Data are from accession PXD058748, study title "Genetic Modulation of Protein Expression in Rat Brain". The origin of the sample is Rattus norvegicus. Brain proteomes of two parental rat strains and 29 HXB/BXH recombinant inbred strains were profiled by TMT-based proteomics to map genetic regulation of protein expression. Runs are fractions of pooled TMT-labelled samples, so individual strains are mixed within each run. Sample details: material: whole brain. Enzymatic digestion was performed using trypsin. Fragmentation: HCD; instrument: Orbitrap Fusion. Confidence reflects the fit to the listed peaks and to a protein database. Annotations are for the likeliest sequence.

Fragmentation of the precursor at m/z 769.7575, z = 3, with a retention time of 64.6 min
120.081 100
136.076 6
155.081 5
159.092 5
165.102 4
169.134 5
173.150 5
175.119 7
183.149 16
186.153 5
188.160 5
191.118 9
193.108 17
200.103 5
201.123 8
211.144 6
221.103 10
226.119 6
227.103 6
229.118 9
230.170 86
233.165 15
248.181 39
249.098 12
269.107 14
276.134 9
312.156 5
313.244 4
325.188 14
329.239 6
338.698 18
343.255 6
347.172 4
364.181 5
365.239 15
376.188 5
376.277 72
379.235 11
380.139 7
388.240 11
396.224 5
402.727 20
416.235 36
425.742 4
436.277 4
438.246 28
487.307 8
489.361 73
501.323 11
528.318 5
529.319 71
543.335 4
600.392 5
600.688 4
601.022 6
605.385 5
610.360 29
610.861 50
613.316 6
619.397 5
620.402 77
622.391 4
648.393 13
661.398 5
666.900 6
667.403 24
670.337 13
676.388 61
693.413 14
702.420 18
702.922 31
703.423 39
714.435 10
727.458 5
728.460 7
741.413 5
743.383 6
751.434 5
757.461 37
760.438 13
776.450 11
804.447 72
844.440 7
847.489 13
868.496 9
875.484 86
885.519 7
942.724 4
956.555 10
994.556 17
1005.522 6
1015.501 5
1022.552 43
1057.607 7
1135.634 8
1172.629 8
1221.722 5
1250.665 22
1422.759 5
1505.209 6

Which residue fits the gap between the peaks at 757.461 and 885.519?
Delta = 128.058; match: glutamine (Q) (residue mass 128.059).

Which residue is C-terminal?
Residue: lysine (K).

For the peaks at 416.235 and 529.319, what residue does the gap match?
The difference is 113.084, which corresponds to leucine or isoleucine (L/I), residue mass 113.084.

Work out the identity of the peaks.
120.081 imm. F; 200.103 int QA; 201.123 int ID-CO; 229.118 int ID; 230.170 tag ion; 269.107 int HM; 276.134 int FQ; 347.172 int FQA; 376.188 int FID; 376.277 y1; 379.235 y4²⁺; 388.240 a2; 416.235 b2; 489.361 y2; 501.323 a3; 529.319 b3; 620.402 y3; 648.393 a4; 676.388 b4; 757.461 y4; 776.450 a5; 804.447 b5; 844.440 b13²⁺; 847.489 a6; 868.496 y5-NH3; 875.484 b6; 885.519 y5; 956.555 y6; 994.556 a7; 1005.522 b7-NH3; 1022.552 b7; 1057.607 y7; 1135.634 b8; 1172.629 y8; 1250.665 b9; 1422.759 b11

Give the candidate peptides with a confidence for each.
* (+229.16)-GELFQAFIDTAQHMLK(+229.16) | near certain

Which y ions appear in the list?
y1, y2, y3, y4, y5, y6, y7 and y8.

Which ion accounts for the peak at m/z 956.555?
The identity of the m/z 956.555 peak is y6: the last 6 residues (AQHMLK), charge 1+.

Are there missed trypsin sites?
It has none.